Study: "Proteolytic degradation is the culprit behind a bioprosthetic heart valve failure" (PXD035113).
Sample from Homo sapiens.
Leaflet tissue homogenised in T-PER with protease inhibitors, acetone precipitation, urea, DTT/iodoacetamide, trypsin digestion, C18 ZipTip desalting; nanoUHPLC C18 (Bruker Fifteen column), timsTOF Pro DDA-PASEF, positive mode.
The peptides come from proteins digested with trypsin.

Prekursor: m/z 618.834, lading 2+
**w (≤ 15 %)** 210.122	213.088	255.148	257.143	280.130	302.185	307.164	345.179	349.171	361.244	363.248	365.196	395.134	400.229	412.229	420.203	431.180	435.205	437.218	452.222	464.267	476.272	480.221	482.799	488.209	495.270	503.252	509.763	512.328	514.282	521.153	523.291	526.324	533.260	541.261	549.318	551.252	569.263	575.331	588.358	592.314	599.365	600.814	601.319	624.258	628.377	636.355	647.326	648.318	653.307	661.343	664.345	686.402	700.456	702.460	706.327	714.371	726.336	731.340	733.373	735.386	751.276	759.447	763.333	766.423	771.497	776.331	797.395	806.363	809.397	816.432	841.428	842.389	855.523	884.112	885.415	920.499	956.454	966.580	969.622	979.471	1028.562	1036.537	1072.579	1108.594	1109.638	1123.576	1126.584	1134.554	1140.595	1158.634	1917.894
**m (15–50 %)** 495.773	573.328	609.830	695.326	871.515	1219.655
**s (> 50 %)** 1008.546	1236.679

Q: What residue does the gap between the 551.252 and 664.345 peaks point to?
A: A gap of 113.093 fits leucine or isoleucine (L/I), residue mass 113.084.

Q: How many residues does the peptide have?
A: Peptide length = 11 residues.

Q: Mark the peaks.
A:
- 1008.55: y9+
- 573.33: y5+
- 495.77: y9-H2O++
- 609.83: p-H2O++
- 664.35: b6+
- 551.25: b5+
- 686.40: y6+
- 361.24: y3+
- 1123.58: y10+
- 452.22: a4+
- 480.22: b4+
- 647.33: b6-NH3+
- 476.27: y4+

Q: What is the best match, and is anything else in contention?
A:
* LDHNALPDTLK 99%